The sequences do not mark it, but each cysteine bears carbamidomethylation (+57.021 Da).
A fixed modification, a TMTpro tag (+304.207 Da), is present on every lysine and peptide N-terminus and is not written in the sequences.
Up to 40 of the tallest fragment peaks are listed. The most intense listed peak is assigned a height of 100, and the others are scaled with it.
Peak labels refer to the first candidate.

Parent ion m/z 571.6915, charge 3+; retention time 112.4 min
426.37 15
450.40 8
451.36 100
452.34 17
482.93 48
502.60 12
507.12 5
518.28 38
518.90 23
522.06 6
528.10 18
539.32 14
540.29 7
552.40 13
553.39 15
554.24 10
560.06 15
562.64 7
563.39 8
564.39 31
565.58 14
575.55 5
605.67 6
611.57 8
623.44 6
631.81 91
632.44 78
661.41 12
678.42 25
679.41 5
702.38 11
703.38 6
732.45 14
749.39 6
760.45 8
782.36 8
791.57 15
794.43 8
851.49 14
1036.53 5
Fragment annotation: {"b5 2+": 426.37, "y1": 451.36, "b6 2+": 482.93, "b7 2+": 518.28, "b2": 553.39, "y2": 564.39, "y2 isotope": 565.58, "b8 2+": 575.55, "b9 2+ or y9 2+": 631.81, "y3-NH3": 661.41, "y3": 678.42, "y3 isotope": 679.41, "y4-NH3": 732.45, "y4": 749.39, "b4": 794.43, "b5": 851.49}
Rank 1: FTLQGLANLK (prob. 99%)
Precursor mass error: +2.6 ppm | Cleavages seen: 7 of 9 | Protein match: MCF.2 cell line derived transforming sequence-like (Mcf2l, A0A8I5ZZZ7) | Protein's organism: Rattus norvegicus | Neutral mass: 1712.053 Da

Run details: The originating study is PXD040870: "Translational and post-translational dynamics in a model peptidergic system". The sample under study is from Rattus norvegicus. The protease used was trypsin. The measurements used Orbitrap Fusion Lumos as the mass spectrometer and CID for fragmentation. Fragment tolerance: 0.5 m/z.